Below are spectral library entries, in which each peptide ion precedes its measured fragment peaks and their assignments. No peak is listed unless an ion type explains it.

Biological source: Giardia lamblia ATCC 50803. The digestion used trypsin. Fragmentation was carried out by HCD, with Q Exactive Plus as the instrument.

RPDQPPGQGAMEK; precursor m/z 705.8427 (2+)
101.07 8% <Imm-Q>
102.06 7% <Imm-E>
104.05 22% <Imm-M>
129.07 6% <internal GA>
129.10 72% <y1-18>
130.09 33% <y1-17>
147.11 71% <y1>
254.16 30% <b2>
258.14 33% <y2-18>
276.15 33% <y2>
351.18 6% <b3-18>
369.19 100% <b3>
407.20 17% <y3>
467.23 37% <b9(2+)>
497.24 55% <b4>
502.75 25% <b10(2+)>
535.25 9% <y5>
568.27 8% <b11(2+)>
594.30 7% <b5>
696.85 34% <precursor-18(2+)>
697.34 59% <precursor-17(2+)>
748.38 6% <b7>
817.38 15% <y8>
876.43 27% <b8>
914.44 38% <y9>
933.45 16% <b9>
1004.49 23% <b10>
1024.49 6% <y10-18>
1025.47 32% <y10-17>
1042.50 9% <y10>
1107.53 7% <a11>
1135.53 25% <b11>
1157.52 8% <y11>
1264.58 31% <b12>
Probability correct: 99%